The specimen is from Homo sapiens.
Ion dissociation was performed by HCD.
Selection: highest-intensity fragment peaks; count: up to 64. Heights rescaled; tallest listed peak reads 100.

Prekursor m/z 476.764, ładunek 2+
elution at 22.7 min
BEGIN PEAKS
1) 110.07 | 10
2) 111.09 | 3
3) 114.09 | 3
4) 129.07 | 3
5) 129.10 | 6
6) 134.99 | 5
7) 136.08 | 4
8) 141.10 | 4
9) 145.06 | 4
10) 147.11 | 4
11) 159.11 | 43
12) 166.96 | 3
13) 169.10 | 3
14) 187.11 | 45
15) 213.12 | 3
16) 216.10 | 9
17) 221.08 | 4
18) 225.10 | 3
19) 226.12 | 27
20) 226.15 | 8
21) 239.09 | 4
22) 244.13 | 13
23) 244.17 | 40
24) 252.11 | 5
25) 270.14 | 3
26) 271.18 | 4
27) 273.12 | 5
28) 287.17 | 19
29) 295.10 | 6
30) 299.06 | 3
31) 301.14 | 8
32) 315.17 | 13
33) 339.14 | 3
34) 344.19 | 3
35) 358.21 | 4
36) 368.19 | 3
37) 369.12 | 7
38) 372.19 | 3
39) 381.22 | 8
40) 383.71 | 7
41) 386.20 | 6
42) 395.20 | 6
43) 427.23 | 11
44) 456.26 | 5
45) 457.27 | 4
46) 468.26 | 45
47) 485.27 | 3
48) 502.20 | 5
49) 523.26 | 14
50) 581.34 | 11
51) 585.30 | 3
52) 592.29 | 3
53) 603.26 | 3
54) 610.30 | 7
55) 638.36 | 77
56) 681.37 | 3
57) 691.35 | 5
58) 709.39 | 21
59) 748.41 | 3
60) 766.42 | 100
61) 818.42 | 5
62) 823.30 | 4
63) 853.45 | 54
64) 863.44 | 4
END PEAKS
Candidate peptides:
1) VSGAGISHPK - 99%
Chemical formula: C41H69N13O13
Matched intensity: 78%
Bond coverage: 9 of 9
Organism: Homo sapiens
Residues the ladder does not order: none
Ions assigned: 766.42 y8; 638.36 y6; 853.45 y9; 187.11 b2; 468.26 y4; 159.11 a2; 244.17 y2; 226.12 b3-H2O; 287.17 a4; 244.13 b3; 315.17 b4; 427.23 y9^2; 581.34 y5; 110.07 imm(H); 216.10 int(SGA); 226.15 y2-H2O; 381.22 y3; 383.71 y8^2; 395.20 int(GISH); 129.10 y1-H2O; 273.12 int(SGAG); 691.35 b8-H2O; 145.06 int(SG); 147.11 y1; 169.10 b2-H2O; 344.19 a5; 372.19 b5; 225.10 int(SH); 129.07 int(GA); 748.41 y8-H2O; 485.27 b6